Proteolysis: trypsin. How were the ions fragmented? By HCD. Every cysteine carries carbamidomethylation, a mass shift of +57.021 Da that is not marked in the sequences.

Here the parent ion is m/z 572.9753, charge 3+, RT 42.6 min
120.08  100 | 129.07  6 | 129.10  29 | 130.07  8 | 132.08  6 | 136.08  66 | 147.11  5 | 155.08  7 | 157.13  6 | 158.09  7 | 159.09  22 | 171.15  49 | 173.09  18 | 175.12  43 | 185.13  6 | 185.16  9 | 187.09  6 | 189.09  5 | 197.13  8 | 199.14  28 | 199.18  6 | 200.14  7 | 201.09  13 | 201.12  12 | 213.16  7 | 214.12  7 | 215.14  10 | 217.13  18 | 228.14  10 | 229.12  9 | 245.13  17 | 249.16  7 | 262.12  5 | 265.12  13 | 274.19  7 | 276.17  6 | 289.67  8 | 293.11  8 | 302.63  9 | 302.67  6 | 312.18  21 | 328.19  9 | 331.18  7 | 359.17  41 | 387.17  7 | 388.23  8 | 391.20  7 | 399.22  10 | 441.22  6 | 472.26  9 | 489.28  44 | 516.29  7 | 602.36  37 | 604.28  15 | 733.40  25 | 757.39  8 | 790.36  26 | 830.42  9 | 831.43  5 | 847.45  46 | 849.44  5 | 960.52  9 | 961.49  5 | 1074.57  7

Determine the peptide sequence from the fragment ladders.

Precursor: m/z 572.9753; charge: 3+; neutral mass: 1715.904 Da.

y-ion series, C-terminus onward, starting at 19.018 (water plus a proton):
y1 175.12: +156.10 = R
y2 274.19: +99.07 = V
y3 388.23: +114.04 = N
y4 489.28: +101.05 = T
y5 602.36: +113.08 = L/I
y6 733.40: +131.04 = M
y7 847.45: +114.05 = N
y9 1074.57: +227.12 = a gap, perhaps A + R, or L/I + N, or Q + V
From the last y ion up to MH+: 642.34 = a gap (residues unknown)

b ladder as read from the N-terminus, with a proton (1.007) as the base:
b2 199.14: +198.13 = tentatively V + V
b3 328.19: +129.05 = E
b4 399.22: +71.03 = A
b? 757.39: +358.17 = a gap (residues unknown)

Between the cleavages of b 399.22 and y 1074.57, by the precursor mass: 244.13 = a gap, perhaps F + P, or L/I + M
Between the cleavages of b 757.39 and y 1074.57, by the precursor mass: 114.04 = N
Between the cleavages of b 757.39 and y 847.45, by the precursor mass: 113.08 = L/I

So far the sequence reads [198.13 Da]EA[244.13 Da]NLNMLTNVR, with masses in place of the unread parts. Any L could be I.

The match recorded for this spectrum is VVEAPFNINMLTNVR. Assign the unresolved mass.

198.13: VV, 198.137 by calculation
244.13: PF, 244.121 by calculation
The peptide's calculated mass is 1715.903 Da.

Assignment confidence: 99%
Ion assignments: immonium F 120.08, a2 171.15, y7 847.45, y4 489.28, y1 175.12, internal PFN 359.17, y5 602.36, b2 199.14, y6 733.40, internal PF-CO 217.13, internal EA-CO 173.09, internal PF 245.13, internal EA 201.09, internal VE-CO 201.12, internal NI 228.14, internal LT 215.14, b4 399.22, b3 328.19, y7-NH3 830.42, internal VE 229.12, y4-NH3 472.26, b7 757.39, y3 388.23, internal LT-H2O 197.13, y9 1074.57, internal NI-CO 200.14, y2 274.19, y1-NH3 158.09, internal NV 214.12, internal FN 262.12